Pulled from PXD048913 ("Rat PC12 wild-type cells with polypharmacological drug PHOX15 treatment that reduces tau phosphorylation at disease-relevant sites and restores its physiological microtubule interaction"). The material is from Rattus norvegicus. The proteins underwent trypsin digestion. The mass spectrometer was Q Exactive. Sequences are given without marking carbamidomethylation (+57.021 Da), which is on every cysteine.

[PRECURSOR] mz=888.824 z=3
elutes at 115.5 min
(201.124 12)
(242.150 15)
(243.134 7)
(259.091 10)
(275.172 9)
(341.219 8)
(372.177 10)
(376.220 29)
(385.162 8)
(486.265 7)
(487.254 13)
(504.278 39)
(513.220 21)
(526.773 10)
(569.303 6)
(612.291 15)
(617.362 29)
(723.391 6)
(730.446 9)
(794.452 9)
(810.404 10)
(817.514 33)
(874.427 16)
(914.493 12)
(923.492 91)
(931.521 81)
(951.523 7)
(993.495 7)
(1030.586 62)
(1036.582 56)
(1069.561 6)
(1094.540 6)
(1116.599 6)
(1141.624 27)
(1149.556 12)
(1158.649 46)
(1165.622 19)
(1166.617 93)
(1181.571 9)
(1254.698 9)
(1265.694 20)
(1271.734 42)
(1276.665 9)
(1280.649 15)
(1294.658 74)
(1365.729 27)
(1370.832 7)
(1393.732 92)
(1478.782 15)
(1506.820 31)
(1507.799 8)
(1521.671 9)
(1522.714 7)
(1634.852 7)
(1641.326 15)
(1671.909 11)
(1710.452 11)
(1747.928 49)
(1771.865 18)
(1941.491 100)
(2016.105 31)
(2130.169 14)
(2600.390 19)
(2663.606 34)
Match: LSPRPTAAELEEVLQVNSLIQTQK
Assignment confidence: 99%
Next best: n/a
Molecular formula: C116H198N32O39 | Monoisotopic mass: 2663.4494 Da | Intensity explained: 57% | Bonds covered: 15 of 23 | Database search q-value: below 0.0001 | Source protein: Extended synaptotagmin-1 (Esyt1, Q9Z1X1) | Species: Rattus norvegicus | Measured neutral mass: 2663.450 Da | Stretches of unproven order: L1-S2, P3-A8, N17-S18, Q23-K24
Fragment assignments: b2 = 201.124, internal LQ = 242.150, internal EL = 243.134, internal EE = 259.091, y2 = 275.172, internal VLQ = 341.219, internal ELE = 372.177, y3 = 376.220, y4-H2O = 486.265, y4-NH3 = 487.254, y4 = 504.278, y5 = 617.362, y6 = 730.446, b8 = 794.452, y8-NH3 = 914.493, b9 = 923.492, y8 = 931.521, y9 = 1030.586, b10 = 1036.582, y10-NH3 = 1141.624, y10 = 1158.649, b11 = 1165.622, y11-NH3 = 1254.698, y11 = 1271.734, b12-H2O = 1276.665, b12 = 1294.658, a13 = 1365.729, b13 = 1393.732, b14 = 1506.820